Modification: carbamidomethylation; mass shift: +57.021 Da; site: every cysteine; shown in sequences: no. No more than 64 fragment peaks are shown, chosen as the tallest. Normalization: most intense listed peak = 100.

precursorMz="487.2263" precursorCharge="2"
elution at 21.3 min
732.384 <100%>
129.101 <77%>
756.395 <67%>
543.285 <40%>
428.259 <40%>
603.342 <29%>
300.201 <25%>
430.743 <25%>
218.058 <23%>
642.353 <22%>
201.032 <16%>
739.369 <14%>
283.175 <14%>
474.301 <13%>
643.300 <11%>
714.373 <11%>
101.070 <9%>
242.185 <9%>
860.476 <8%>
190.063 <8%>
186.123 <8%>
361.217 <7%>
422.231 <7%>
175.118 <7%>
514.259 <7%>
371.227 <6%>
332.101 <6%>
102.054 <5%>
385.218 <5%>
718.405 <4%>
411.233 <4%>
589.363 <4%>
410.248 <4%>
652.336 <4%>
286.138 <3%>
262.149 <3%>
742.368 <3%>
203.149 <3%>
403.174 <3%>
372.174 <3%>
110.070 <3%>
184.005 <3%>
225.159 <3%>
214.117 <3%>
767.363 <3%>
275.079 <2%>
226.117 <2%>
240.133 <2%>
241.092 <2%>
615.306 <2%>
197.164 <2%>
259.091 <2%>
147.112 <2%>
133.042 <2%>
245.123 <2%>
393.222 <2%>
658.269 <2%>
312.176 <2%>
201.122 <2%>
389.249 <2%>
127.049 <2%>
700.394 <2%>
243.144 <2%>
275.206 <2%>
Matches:
- GCNVDQPR[Dimethyl] (probable, 90%)
Mods: dimethylation on R8
Formula: C38H64N14O14S
Precursor mass error: -6.8 ppm
Intensity explained: 41%
Bond coverage: 6 of 7
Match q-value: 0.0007
From protein: Glutamine--fructose-6-phosphate aminotransferase [isomerizing] (glmS, A5FLQ7)
Location: 600-607
Protein's organism: Flavobacterium johnsoniae
Precursor neutral mass: 972.438 Da
Ions assigned: 101.070 -> Imm-Q, 133.042 -> Imm-C(cam), 186.123 -> y1-NH3, 190.063 -> a2, 203.149 -> y1, 218.058 -> b2, 283.175 -> y2-NH3, 300.201 -> y2, 332.101 -> b3, 410.248 -> y3-H2O, 411.233 -> y3-NH3, 428.259 -> y3, 543.285 -> y4, 642.353 -> y5, 739.369 -> y6-NH3, 756.395 -> y6

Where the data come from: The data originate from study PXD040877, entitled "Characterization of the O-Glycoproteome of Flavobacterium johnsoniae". This sample is of Flavobacterium johnsoniae UW101 origin. Recorded for this sample: strain: UW101; material: soluble fraction; extract: SDS-PAGE gel bands, trypsin digest. enzyme=trypsin. MS instrument: Orbitrap Fusion Lumos.